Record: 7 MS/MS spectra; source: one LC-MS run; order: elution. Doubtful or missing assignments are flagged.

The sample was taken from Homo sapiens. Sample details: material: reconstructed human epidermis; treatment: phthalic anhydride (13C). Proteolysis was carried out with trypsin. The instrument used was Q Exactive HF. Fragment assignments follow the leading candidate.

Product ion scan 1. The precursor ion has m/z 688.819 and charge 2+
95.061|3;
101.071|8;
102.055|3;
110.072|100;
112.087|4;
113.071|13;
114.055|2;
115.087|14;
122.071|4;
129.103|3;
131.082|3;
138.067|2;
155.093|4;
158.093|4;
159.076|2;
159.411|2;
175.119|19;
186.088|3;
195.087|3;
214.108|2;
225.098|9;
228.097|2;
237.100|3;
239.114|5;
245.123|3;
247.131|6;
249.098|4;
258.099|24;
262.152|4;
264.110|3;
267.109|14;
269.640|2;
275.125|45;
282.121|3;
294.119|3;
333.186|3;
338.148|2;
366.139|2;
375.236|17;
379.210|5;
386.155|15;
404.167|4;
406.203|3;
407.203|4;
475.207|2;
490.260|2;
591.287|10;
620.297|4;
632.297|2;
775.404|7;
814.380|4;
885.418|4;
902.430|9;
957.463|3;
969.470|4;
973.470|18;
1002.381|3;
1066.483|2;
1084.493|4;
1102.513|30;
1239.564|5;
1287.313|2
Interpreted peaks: immonium H = 110.072 | b2 = 275.125 | y10 = 1102.513 | y1 = 175.119 | y9 = 973.470 | y3 = 375.236 | b3-H2O = 386.155 | internal HE = 267.109 | y8 = 902.430 | internal H(ox)A = 225.098 | a2 = 247.131 | y11 = 1239.564 | internal HE-CO = 239.114 | y1-NH3 = 158.093 | immonium R-NH3 = 112.087 | y11 2+ = 620.297 | b3 = 404.167 | internal HE-H2O = 249.098 | y2 = 262.152 | y10-H2O = 1084.493 | immonium E = 102.055 | y2-NH3 = 245.123 | internal AS-CO = 131.082 | internal AS = 159.076 | b4 = 475.207 | internal HEA = 338.148 | y4 = 490.260
Candidates:
1. HHEASTH(ox)ADISR	70%

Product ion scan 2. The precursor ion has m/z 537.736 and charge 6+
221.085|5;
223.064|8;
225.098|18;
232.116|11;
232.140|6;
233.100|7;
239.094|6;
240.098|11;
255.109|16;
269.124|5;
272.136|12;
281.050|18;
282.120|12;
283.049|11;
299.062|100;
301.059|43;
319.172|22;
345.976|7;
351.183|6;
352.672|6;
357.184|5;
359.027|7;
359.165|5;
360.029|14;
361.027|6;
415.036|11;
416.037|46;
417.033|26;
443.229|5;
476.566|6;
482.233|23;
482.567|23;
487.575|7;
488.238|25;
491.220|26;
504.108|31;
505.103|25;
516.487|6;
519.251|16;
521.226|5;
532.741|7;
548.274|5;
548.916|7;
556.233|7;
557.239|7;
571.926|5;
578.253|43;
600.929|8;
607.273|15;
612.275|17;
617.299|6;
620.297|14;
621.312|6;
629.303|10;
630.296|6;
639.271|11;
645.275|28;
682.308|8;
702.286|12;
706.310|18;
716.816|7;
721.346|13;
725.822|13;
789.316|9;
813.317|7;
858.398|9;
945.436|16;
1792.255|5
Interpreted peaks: y18 3+ = 645.275 | y4 = 519.251 | y8 = 945.436 | y5 = 620.297 | y13 2+ = 725.822 | y6 = 721.346 | b6 2+ = 272.136 | y7 = 858.398 | y12 2+ = 682.308 | y15 3+ = 548.916 | y9-H2O 2+ = 532.741 | y13-H2O 2+ = 716.816
Candidates:
1. GGRQGSHYEQ(deam)SVDSSGHSGSHHSHTTSQER with an M+1 precursor	30%
2. GGRQ(deam)GSHYEQSVDSSGHSGSHHSHTTSQER with an M+1 precursor	30%
3. GGRQGSHYEQSVDSSGHSGSHHSHTTSQER with an M+2 precursor	25%

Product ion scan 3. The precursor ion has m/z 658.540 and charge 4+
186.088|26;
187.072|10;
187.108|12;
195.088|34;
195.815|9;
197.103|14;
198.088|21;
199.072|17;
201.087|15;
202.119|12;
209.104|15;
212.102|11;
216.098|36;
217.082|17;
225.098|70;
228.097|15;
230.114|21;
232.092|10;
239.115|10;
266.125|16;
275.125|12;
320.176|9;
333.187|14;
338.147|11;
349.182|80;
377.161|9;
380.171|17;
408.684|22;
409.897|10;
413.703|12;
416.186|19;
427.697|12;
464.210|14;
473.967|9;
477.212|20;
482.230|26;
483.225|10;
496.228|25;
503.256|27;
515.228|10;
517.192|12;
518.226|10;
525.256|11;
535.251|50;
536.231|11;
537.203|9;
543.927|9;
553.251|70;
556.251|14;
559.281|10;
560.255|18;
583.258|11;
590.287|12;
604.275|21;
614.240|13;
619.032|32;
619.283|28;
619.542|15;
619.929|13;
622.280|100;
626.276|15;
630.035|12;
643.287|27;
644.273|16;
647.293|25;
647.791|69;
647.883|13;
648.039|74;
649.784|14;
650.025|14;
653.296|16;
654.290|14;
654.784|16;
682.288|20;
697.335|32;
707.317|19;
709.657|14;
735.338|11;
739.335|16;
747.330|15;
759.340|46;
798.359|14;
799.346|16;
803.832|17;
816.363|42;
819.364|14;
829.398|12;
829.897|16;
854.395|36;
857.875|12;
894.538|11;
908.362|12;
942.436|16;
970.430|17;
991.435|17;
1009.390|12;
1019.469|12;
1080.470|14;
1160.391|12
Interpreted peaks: y6 = 622.280 | y3 = 349.182 | b5 = 553.251 | y5 = 535.251 | y7 = 759.340 | y8 = 816.363 | b8 = 854.395 | b9 2+ = 496.228 | y8 2+ = 408.684 | y6-H2O = 604.275 | y9 2+ = 477.212 | b12 2+ = 682.288 | b4 = 416.186 | b7 = 707.317 | b10 2+ = 560.255 | b9 = 991.435 | y7 2+ = 380.171 | y8-NH3 = 799.346 | y14-H2O 2+ = 747.330 | y4 = 464.210 | y11 2+ = 556.251 | b23 3+ = 819.364 | y8-H2O = 798.359 | b8 2+ = 427.697 | b5-NH3 = 536.231 | a5 = 525.256 | y5-NH3 = 518.226 | a3 = 232.092
Candidates:
1. DGSRHPGFHQEDRASHGHSADSSR with an M+1 precursor	75%
2. DGSRHPGFHQ(deam)EDRASHGHSADSSR	15%

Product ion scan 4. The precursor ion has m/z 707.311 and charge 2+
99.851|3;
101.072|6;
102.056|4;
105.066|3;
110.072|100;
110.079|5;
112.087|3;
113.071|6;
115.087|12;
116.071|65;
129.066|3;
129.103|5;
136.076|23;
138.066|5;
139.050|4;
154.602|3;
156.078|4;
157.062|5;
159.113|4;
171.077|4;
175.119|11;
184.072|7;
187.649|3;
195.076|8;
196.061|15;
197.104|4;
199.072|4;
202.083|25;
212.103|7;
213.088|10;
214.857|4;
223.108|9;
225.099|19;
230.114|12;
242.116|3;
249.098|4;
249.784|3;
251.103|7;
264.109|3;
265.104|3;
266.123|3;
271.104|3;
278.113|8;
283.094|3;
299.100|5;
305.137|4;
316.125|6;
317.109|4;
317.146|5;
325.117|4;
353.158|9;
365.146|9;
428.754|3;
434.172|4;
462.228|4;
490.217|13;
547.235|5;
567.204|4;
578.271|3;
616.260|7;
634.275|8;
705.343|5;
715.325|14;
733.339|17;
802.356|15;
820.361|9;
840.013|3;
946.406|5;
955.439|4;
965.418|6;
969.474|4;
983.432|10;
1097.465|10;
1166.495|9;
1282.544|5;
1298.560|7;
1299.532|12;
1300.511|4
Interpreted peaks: immonium H = 110.072 | y1 = 116.071 | internal NS = 202.083 | immonium Y = 136.076 | b2 = 225.099 | b7 = 733.339 | b8-H2O = 802.356 | b7-H2O = 715.325 | b4 = 490.217 | y2 = 230.114 | y2-NH3 = 213.088 | b10 = 1097.465 | b9 = 983.432 | b8 = 820.361 | internal SY-CO = 223.108 | internal SYN = 365.146 | b3 = 353.158 | b11-H2O = 1166.495 | b6 = 634.275 | internal YN = 278.113 | y2-H2O = 212.103 | b6-H2O = 616.260 | internal SY = 251.103 | internal NS-H2O = 184.072 | b12 = 1298.560 | internal NSN = 316.125 | immonium Q = 101.072 | b9-H2O = 965.418 | a7 = 705.343 | b5 = 547.235 | y3 = 317.146 | a2 = 197.104 | a9 = 955.439 | internal QH = 266.123
Candidates:
1. HSQHGSVSYNSNP	99%

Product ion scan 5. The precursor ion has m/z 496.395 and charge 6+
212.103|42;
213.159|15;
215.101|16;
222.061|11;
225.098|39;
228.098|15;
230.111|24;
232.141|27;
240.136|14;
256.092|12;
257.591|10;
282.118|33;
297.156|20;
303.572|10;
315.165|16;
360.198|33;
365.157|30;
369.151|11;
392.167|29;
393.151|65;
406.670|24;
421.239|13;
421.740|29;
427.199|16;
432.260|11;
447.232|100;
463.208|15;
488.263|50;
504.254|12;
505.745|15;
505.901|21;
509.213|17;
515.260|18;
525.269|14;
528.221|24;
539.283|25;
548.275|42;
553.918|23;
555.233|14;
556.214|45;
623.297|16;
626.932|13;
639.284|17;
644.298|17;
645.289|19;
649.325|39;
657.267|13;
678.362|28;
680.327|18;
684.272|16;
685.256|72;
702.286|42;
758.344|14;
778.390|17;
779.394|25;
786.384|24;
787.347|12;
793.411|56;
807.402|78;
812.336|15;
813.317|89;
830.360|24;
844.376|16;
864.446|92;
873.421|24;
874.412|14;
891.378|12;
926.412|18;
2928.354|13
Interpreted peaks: y4 = 447.232 | b7-NH3 = 813.317 | b6-NH3 = 685.256 | b4-NH3 = 393.151 | b5-NH3 = 556.214 | y5 = 548.275 | b6 = 702.286 | internal SH = 225.098 | y6 = 649.325 | internal GSH = 282.118 | y3 = 360.198 | b4-H2O = 392.167 | y2 = 232.141 | y8 = 873.421 | b7-H2O 2+ = 406.670 | y7 = 786.384 | y16 2+ = 830.360 | y16 3+ = 553.918 | y14 3+ = 505.901 | b8-NH3 = 926.412 | y18 3+ = 644.298 | b6-H2O = 684.272 | b7-H2O = 812.336 | internal LV = 213.159 | y9 2+ = 505.745 | b8-H2O 2+ = 463.208 | b5-H2O = 555.233 | y14 2+ = 758.344 | b3-NH3 = 256.092 | internal SGHS = 369.151
Candidates:
1. QGSHYEQLVDRSGHSGSHHSHTTSQGR with an M+1 precursor	75%
2. QGSHYEQ(deam)LVDRSGHSGSHHSHTTSQGR	10%

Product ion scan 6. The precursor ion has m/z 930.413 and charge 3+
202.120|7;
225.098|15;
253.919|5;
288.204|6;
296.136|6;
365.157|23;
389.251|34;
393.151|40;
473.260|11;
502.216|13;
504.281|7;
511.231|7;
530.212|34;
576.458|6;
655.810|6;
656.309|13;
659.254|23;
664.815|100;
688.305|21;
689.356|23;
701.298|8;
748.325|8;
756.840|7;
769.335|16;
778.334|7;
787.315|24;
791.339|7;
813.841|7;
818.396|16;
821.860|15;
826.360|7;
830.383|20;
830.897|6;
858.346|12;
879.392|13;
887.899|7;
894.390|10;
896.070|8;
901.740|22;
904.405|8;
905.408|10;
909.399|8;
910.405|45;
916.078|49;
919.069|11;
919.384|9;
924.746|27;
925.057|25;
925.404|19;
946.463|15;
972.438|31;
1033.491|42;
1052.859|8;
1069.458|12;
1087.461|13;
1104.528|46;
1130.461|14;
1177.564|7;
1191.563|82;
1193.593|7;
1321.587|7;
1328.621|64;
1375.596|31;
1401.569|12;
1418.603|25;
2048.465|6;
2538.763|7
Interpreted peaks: y12 2+ = 664.815 | y11 = 1191.563 | y12 = 1328.621 | y10 = 1104.528 | y9 = 1033.491 | b4-NH3 = 393.151 | y3 = 389.251 | y6 = 689.356 | y7 = 818.396 | internal SH = 225.098 | y8 = 946.463 | b10 = 1130.461 | y12-NH3 2+ = 656.309 | y24-H2O 2+ = 1321.587 | y4 = 504.281 | y2 = 288.204 | y12-H2O 2+ = 655.810 | internal HSA = 296.136
Candidates:
1. QGSHYDQAQDSSRHSASQEGQDTIR with an M+1 precursor	90%

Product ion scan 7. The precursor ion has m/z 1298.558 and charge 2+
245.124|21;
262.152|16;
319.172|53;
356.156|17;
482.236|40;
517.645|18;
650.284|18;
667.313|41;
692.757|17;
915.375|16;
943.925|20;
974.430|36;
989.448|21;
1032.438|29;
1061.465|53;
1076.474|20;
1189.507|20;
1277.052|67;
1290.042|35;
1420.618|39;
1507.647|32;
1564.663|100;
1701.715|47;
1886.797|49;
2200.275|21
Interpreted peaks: y16 = 1564.663 | y10 = 1061.465 | y3 = 319.172 | y19 = 1886.797 | y17 = 1701.715 | y6 = 667.313 | y4 = 482.236 | y14 = 1420.618 | y9 = 974.430 | precursor-NH3 2+ = 1290.042 | y15 = 1507.647 | b9 = 1032.438 | y2-NH3 = 245.124 | y11 = 1189.507 | y6-NH3 = 650.284 | b3-NH3 = 356.156 | y2 = 262.152
Candidates:
1. SRQ(deam)SSYGQHGSGSSQSSGYGQYGSR	70%
2. SRQSSYGQ(deam)HGSGSSQSSGYGQYGSR	15%